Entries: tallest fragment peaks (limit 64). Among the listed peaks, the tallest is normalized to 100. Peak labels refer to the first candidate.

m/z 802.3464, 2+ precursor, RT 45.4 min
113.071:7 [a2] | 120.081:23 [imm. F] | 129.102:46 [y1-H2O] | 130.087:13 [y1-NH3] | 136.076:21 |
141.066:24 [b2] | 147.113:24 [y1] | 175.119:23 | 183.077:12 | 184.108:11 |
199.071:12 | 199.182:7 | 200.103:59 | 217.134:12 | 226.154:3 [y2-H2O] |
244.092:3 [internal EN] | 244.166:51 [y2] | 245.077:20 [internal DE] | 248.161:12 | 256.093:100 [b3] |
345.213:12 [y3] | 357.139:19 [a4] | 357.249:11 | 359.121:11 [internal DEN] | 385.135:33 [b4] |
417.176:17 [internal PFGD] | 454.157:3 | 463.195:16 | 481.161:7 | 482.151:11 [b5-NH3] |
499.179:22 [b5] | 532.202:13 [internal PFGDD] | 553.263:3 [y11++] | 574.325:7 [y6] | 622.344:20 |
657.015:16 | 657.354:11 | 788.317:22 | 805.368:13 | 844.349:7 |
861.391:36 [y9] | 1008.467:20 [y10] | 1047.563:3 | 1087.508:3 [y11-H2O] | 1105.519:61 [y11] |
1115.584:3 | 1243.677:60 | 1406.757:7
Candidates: {"(+26)-GGDENPFGDDASATPK": "80%"}

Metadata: This one is from Arabidopsis thaliana. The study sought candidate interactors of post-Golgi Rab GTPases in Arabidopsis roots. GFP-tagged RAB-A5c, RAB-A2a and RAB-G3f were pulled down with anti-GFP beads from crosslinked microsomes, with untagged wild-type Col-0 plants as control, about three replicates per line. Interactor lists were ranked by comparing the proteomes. Conditions of this sample: strain: Col-0; material: roots; treatment: naphthyl acetic acid; dose: 5 µM; time: 3 days after treatment (17 days growth); medium: 0.3x Murashige and Skoog, 1% sucrose, liquid; extract: anti-GFP co-immunoprecipitation of crosslinked microsomes. The proteins were cleaved with trypsin. Instrument: Q Exactive.